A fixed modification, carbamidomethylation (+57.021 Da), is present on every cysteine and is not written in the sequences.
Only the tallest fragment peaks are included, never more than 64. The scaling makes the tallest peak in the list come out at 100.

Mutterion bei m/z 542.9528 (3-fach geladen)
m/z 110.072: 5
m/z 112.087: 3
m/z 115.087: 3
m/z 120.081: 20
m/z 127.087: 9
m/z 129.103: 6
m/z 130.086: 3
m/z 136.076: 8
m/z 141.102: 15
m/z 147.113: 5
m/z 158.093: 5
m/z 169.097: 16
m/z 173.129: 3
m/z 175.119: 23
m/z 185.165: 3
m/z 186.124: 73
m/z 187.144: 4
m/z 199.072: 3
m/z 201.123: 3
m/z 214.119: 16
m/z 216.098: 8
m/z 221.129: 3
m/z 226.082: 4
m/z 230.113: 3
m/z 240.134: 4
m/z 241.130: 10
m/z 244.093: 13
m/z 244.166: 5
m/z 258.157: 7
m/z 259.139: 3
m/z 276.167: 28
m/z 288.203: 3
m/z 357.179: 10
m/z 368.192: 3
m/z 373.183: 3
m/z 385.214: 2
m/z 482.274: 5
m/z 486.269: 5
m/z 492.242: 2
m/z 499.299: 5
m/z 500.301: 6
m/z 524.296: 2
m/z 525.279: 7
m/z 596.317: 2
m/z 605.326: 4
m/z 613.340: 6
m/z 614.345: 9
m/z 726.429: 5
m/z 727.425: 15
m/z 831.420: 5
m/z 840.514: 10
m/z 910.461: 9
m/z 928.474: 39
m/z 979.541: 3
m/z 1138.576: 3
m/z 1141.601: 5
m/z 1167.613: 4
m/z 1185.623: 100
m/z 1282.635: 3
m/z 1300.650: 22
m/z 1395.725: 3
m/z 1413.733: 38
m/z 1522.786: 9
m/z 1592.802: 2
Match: NVIDTRPPELSETR (almost certain)
Calculated monoisotopic mass: 1625.8373 Da
Cleavages seen: 9 of 13
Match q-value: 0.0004
Residues whose order the peaks leave open: N1-V2, T5-R6, P8-E9, S11-E12
Identified fragments: 112.087 imm. R-NH3, 158.093 y1-NH3, 173.129 internal LS-CO, 175.119 y1, 186.124 a2, 201.123 internal LS, 214.119 b2, 258.157 y2-H2O, 259.139 y2-NH3, 276.167 y2, 373.183 internal DTR, 486.269 internal IDTR, 492.242 y4, 605.326 y5, 831.420 y7, 910.461 y8-H2O, 928.474 y8, 1167.613 y10-H2O, 1185.623 y10, 1282.635 y11-H2O, 1300.650 y11, 1395.725 y12-H2O, 1413.733 y12

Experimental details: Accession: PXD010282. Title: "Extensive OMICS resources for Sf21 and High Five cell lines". The study covers Spodoptera frugiperda and Trichoplusia ni. The sample: strain: Sf21; material: cells; extract: tryptic peptides, high pH reversed-phase prefractionated; method: MaxQuant Andromeda peak list, HCD FTMS. Digestion of the proteins employed trypsin. Fragments with a clear isotope pattern were recalculated as singly charged ions.